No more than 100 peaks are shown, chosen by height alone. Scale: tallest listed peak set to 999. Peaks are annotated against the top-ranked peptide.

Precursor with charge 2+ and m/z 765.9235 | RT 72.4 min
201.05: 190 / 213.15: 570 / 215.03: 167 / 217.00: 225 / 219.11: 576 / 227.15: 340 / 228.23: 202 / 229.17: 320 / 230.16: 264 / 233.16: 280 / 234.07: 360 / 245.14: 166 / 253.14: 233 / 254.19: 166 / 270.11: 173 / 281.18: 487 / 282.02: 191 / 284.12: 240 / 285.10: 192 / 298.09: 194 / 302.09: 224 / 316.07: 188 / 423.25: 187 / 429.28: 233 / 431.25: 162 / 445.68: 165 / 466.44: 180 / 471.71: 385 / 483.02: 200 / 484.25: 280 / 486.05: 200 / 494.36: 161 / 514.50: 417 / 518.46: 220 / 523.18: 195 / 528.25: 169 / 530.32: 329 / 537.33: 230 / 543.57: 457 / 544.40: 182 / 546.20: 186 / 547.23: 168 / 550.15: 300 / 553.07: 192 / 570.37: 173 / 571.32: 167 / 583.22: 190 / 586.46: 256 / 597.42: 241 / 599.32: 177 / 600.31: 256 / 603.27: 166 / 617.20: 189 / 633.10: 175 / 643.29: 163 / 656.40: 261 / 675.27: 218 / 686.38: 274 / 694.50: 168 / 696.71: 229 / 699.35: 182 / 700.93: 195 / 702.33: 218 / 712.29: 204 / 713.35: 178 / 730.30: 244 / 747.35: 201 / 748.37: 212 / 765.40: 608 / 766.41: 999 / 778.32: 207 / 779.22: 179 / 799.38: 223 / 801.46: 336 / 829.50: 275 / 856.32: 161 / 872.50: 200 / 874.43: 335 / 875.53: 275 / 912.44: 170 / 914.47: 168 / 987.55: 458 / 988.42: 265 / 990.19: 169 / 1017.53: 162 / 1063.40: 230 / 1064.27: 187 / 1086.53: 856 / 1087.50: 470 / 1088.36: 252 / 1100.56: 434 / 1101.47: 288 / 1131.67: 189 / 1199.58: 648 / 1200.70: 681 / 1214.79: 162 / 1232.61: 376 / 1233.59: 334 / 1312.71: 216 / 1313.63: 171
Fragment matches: b2 (213.15) | y2 (219.11) | b5-H2O (583.22) | y6 (702.33) | b6-H2O (712.29) | b6 (730.30) | y7 (801.46) | b7 (829.50) | y9 (1017.53) | b9 (1086.53) | b9 isotope (1087.50) | b10 (1199.58) | b11 (1312.71) | b11 isotope (1313.63)
Top candidate: IVWDSEVKEIILS
Confidence in the match: very high
PTMs: none
Calculated monoisotopic mass: 1529.8341 Da
Precursor mass error: -1.1 ppm
Organism: Arabidopsis thaliana
Observed mass: 1529.832 Da
Specificity: one end was not made by the enzyme
Order taken from the database: I1-V2, W3-D4, S5-E6, K8-E9, L12-S13

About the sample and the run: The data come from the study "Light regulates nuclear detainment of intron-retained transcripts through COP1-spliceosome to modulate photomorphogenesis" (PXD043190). Species: Arabidopsis thaliana. Conditions of this sample: genotype: DCS6 overexpression (YFP tag); treatment: immunoprecipitation bait DCS6 (YFP tag). The enzyme used for digestion was trypsin. Spectra from Orbitrap Fusion, fragmentation method HCD. The fragment scans are low resolution (about ±0.5 m/z).